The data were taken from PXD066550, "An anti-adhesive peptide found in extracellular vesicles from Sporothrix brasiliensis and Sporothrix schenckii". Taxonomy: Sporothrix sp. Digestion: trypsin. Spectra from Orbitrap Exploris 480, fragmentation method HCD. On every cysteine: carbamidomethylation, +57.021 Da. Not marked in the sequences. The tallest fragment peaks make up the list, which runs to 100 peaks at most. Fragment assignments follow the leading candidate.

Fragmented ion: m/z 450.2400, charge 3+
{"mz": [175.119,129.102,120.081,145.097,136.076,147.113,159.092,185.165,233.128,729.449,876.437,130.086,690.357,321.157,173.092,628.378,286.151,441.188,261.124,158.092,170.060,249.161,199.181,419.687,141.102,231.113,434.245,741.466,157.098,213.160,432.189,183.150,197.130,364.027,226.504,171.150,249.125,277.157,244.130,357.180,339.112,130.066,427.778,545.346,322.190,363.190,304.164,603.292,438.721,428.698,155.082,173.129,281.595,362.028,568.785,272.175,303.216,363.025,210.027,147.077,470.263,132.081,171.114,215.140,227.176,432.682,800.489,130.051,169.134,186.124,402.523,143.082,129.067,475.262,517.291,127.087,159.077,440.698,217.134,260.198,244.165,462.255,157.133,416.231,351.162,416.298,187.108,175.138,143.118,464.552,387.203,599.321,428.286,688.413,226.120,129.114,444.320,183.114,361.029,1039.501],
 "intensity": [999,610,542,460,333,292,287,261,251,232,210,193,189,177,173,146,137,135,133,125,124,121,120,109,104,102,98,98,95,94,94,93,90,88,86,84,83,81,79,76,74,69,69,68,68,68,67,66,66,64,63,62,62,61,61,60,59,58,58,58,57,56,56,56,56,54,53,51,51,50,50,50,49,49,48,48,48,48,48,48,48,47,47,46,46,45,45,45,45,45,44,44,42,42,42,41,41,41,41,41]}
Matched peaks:
| m/z | ion |
|---|---|
| 147.113 | y1+ |
| 303.216 | y2+ |
| 475.262 | y4+ |
| 690.357 | y7+ |
| 876.437 | y8+ |
| 438.721 | y8++ |
| 1039.501 | y9+ |
| 568.785 | y10++ |
| 213.160 | b2+ |
| 129.102 | y1-H2O+ |
| 130.086 | y1-NH3+ |
| 185.165 | a2+ |
| 129.114 | immonium R |
| 136.076 | immonium Y |
| 159.092 | immonium W |
Matches:
  VLPYWGSAGDRK, confident
Modifications: none; Precursor mass error: +3.4 ppm; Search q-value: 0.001; Order not fixed by the main ion series: V1-L2, G6-A8, G9-D10